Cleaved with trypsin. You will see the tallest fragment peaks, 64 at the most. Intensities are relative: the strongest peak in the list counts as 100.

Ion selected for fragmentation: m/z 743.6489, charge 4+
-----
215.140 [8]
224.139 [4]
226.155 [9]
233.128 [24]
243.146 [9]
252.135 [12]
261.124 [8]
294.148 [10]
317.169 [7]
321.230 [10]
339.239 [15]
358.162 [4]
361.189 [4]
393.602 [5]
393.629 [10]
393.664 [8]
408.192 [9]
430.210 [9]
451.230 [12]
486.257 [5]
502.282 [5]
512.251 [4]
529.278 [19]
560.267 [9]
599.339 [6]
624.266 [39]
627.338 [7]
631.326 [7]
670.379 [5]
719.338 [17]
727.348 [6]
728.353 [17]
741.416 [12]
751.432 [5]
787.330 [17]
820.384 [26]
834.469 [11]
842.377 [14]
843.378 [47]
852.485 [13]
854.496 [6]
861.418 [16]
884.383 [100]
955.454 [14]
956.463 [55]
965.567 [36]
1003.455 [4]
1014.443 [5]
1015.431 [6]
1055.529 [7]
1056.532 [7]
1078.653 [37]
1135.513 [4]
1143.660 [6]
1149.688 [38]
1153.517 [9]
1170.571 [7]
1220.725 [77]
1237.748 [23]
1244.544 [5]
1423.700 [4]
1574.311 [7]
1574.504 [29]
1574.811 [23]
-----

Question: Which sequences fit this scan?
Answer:
#1 KPLPDTVTILAAKEEVLPTAPYSENKM[+15.9949] | 99%

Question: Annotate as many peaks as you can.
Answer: 215.140: internal TI; 226.155: b(2); 233.128: internal PY-CO; 243.146: internal NK; 261.124: internal PY; 294.148: y(2); 321.230: b(3)-H2O; 339.239: b(3); 358.162: internal EEV; 408.192: y(3); 486.257: internal KEEV; 560.267: y(5)-CH4SO; 624.266: y(5); 627.338: internal PDTVTI; 719.338: internal PYSENK; 751.432: b(7); 787.330: y(6); 820.384: y(7)-CH4SO; 834.469: b(8)-H2O; 852.485: b(8); 884.383: y(7); 965.567: b(9); 1078.653: b(10); 1135.513: y(10)-H2O; 1149.688: b(11); 1153.517: y(10); 1220.725: b(12)

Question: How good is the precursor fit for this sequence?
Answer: Theoretical m/z 743.6479; mass error +1.4 ppm.

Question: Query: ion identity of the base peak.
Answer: The signal at m/z 884.383 is annotated y(7): the last 7 residues (PYSENKM), charge 1+.

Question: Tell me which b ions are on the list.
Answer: b2, b3, b7, b8, b9, b10, b11 and b12.

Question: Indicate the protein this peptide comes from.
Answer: 40S ribosomal protein S3 (C4Q4Q6), residues 204 to 230.